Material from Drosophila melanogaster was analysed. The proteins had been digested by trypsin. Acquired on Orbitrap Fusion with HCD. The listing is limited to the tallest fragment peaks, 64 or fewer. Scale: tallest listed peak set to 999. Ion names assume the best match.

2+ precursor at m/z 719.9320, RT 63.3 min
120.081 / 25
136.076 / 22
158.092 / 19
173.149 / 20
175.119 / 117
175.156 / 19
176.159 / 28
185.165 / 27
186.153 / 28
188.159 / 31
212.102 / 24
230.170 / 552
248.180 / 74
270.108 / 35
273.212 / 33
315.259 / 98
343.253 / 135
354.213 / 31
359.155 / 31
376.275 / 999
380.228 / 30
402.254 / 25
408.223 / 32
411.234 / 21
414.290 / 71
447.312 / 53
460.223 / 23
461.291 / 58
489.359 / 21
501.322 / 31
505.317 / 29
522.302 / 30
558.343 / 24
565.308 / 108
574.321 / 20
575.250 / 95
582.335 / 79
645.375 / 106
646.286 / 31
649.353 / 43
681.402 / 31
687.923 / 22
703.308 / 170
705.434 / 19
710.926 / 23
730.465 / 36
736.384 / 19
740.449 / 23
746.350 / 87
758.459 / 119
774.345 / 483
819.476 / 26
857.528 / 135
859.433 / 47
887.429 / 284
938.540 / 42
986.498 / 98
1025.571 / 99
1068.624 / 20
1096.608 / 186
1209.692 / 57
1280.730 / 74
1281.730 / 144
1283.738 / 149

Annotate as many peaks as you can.
175.119 y1+, 582.335 y6+, 681.402 y7+, 938.540 y10+, 1025.571 y11+, 1096.608 y12+, 343.253 b1+, 414.290 b2+, 501.322 b3+, 558.343 b4+, 645.375 b5+, 758.459 b6+, 857.528 b7+, 1068.624 b10+, 158.092 y1-NH3+, 354.213 y3-NH3+, 411.234 y4-NH3+, 565.308 y6-NH3+, 740.449 b6-H2O+, 315.259 a1+, 730.465 a6+, 710.926 precursor-H2O++, 212.102 internal PGG, 408.223 internal PGGPV, 230.170 whole tag

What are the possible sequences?
[TMT6plex]-LASGSIVPGGPVR [high, 99%]

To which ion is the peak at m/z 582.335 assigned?
m/z 582.335 is y6+: the last 6 residues (PGGPVR), charge 1+.

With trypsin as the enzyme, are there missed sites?
Missed cleavages: none.